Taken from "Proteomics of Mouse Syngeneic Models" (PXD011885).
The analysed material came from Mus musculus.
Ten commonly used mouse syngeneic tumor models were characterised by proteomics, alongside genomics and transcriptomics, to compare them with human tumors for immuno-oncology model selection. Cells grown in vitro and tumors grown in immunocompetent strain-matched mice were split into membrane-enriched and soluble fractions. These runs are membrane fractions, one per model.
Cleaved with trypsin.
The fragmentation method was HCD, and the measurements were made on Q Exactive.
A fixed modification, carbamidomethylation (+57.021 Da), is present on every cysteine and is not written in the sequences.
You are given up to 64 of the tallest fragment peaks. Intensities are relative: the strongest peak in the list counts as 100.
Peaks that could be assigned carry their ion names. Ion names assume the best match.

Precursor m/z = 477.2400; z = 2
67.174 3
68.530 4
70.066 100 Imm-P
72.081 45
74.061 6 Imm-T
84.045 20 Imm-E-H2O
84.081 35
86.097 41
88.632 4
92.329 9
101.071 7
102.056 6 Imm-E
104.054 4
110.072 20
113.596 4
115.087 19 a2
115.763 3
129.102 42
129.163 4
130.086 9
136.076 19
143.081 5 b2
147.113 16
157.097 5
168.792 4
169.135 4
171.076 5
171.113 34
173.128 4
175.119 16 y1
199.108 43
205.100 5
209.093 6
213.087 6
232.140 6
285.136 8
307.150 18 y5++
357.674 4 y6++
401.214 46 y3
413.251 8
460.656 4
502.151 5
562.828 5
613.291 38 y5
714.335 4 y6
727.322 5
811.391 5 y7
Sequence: AAPTPDPER - 99%
Modifications: none
Formula: C40H64N12O15
Precursor error: +4.2 ppm
Share of listed intensity explained: 40%
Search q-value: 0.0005
Protein match: U7 snRNA-associated Sm-like protein LSm11 (Lsm11, Q8BUV6)
Order not shown by the fragments: P5-D6, P7-E8